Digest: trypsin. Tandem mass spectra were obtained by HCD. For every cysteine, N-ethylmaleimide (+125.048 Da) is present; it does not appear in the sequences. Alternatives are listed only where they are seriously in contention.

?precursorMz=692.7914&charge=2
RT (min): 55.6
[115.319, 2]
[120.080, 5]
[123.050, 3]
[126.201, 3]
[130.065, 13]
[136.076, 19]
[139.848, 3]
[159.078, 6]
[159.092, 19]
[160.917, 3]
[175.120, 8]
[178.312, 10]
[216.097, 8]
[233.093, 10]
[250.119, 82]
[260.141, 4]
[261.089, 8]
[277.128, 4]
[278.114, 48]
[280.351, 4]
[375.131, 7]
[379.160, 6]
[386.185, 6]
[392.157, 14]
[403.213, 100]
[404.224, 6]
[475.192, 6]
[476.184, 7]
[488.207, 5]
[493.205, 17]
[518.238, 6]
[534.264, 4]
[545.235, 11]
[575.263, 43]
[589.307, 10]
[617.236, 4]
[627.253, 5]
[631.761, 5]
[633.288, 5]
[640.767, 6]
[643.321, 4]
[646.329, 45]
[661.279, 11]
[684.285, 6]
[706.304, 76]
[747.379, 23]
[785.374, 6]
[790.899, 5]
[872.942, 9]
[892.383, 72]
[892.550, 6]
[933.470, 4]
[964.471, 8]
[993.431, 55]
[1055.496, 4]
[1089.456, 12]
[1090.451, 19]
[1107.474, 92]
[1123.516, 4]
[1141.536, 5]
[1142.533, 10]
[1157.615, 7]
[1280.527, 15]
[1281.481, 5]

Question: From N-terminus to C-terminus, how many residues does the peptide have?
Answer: 11 amino acid residues.

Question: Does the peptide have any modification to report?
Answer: None.

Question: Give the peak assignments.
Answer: y3 403.213, y9 1107.474, a2 250.119, y6 706.304, y7 892.383, y8 993.431, b2 278.114, y5 575.263, immonium W 159.092, immonium Y 136.076, y9-NH3 1090.451, b4 493.205, b3 392.157, y9-H2O 1089.456, b5-H2O 661.279, y9-H2O++ 545.235, b2-NH3 261.089, int NT 216.097, y1 175.120, b4-NH3 476.184, b3-NH3 375.131, b4-H2O 475.192, y3-NH3 386.185, int YNT 379.160, y4 518.238, p-NH3++ 684.285

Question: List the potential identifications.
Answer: NYNTWMGDPMR
Match probability: 99%
Not ruled out: -

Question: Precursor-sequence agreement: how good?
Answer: A theoretical m/z of 692.7923 puts the error at -1.3 ppm.

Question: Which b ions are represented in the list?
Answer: b2, b3 and b4.

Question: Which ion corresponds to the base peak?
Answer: For m/z 403.213, the assignment is y3: the last 3 residues (PMR), charge 1+.